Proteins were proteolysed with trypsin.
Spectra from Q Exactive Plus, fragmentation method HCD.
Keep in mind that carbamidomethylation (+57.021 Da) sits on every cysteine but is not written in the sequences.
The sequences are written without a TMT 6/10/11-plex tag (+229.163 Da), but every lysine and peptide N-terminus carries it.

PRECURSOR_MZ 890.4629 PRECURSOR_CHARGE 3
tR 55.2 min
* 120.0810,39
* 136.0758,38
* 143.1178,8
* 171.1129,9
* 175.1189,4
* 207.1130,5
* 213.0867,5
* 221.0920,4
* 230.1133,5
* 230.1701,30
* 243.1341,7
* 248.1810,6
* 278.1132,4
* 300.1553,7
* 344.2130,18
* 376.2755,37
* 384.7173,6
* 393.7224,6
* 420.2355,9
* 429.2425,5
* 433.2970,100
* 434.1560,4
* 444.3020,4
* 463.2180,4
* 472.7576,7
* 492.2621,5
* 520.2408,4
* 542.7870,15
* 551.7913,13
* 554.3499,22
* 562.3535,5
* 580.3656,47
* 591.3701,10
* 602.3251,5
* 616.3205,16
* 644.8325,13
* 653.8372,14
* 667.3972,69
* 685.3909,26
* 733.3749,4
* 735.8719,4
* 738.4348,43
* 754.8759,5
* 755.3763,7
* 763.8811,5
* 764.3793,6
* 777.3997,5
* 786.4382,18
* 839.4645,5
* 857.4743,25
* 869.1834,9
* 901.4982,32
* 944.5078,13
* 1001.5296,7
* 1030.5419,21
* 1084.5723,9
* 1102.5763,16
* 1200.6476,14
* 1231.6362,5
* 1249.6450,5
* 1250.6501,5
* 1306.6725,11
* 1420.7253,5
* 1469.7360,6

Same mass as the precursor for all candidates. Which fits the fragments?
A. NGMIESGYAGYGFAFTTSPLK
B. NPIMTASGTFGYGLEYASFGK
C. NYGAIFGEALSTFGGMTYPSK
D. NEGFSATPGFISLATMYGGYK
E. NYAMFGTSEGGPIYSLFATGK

Pick B, NPIMTASGTFGYGLEYASFGK. b and y ions matched in the spectrum: 2 for A, 20 for B, 2 for C, 3 for D and 3 for E.

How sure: 99%
Identified fragments: 120.0810 -> Imm-F, 136.0758 -> Imm-Y, 143.1178 -> int(GL-28), 171.1129 -> int(GL), 221.0920 -> int(GY), 230.1701 -> whole tag, 243.1341 -> int(LE), 278.1132 -> int(GYG), 300.1553 -> int(GLE), 344.2130 -> b_1, 376.2755 -> y_1, 433.2970 -> y_2, 463.2180 -> int(YGLE), 554.3499 -> b_3, 562.3535 -> y_3-18, 580.3656 -> y_3, 667.3972 -> y_4, 685.3909 -> b_4, 738.4348 -> y_5, 786.4382 -> b_5, 839.4645 -> b_6-18, 857.4743 -> b_6, 901.4982 -> y_6, 944.5078 -> b_7, 1001.5296 -> b_8, 1030.5419 -> y_7, 1084.5723 -> b_9-18, 1102.5763 -> b_9, 1200.6476 -> y_9, 1231.6362 -> b_10-18, 1249.6450 -> b_10, 1250.6501 -> b_10 iso1, 1306.6725 -> b_11, 1420.7253 -> y_11, 1469.7360 -> b_12